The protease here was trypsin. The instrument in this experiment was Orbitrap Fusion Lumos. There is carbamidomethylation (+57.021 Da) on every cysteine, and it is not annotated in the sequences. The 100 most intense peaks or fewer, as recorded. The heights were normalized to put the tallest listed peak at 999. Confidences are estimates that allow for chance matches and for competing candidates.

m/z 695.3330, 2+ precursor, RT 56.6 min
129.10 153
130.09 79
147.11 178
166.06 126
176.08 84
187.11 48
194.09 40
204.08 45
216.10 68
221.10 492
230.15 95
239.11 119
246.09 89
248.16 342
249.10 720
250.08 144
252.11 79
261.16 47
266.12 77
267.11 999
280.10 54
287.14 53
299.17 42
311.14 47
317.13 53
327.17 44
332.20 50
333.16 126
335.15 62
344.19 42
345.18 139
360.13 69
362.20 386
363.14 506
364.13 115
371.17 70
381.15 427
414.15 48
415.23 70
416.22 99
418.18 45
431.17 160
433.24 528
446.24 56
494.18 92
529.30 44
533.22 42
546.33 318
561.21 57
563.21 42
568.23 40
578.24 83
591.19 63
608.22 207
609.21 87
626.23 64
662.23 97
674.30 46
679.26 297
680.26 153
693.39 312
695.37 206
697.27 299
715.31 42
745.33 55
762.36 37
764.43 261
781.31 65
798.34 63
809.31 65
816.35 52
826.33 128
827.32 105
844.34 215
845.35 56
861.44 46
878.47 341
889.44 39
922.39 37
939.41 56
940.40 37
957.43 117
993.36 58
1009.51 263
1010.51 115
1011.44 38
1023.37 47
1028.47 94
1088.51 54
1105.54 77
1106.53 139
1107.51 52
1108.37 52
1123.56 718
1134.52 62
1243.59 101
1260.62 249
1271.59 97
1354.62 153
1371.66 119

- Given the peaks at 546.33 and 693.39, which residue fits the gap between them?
  The step is 147.06; phenylalanine (F) has residue mass 147.07 and matches it.

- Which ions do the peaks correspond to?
  130.09 (y1-NH3), 147.11 (y1), 216.10 (int(NT)), 230.15 (y2-H2O), 239.11 (a2), 246.09 (int(NM)), 248.16 (y2), 249.10 (b2-H2O), 252.11 (int(HN)), 261.16 (int(FL)), 267.11 (b2), 287.14 (int(ANT)), 299.17 (int(LAN)), 317.13 (int(MNA)), 332.20 (int(AFL)), 333.16 (int(NAF)), 344.19 (y3-H2O), 345.18 (y3-NH3), 360.13 (int(NMN)), 362.20 (y3), 363.14 (b3-H2O), 364.13 (b3-NH3), 381.15 (b3), 415.23 (y4-H2O), 416.22 (y4-NH3), 431.17 (int(NMNA)), 433.24 (y4), 446.24 (int(NAFL)), 494.18 (b4-H2O), 529.30 (y5-NH3), 546.33 (y5), 608.22 (b5-H2O), 609.21 (b5-NH3), 626.23 (b5), 679.26 (b6-H2O), 693.39 (y6), 697.27 (b6), 764.43 (y7), 816.35 (a7), 826.33 (b7-H2O), 827.32 (b7-NH3), 844.34 (b7), 861.44 (y8-NH3), 878.47 (y8), 939.41 (b8-H2O), 940.40 (b8-NH3), 957.43 (b8), 1009.51 (y9), 1011.44 (b9-NH3), 1028.47 (b9), 1105.54 (y10-H2O), 1106.53 (y10-NH3), 1123.56 (y10), 1243.59 (y11-NH3), 1260.62 (y11)

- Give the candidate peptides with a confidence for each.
  EHNMNAFLANTK (99%)

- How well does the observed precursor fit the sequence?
  By calculation the m/z is 695.3326, which means an error of +0.5 ppm.

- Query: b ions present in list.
  b2, b3, b5, b6, b7, b8 and b9.

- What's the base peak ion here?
  m/z: 267.11 | Ion: b2 | Description: the first 2 residues (EH), charge 1+

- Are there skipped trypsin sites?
  Zero.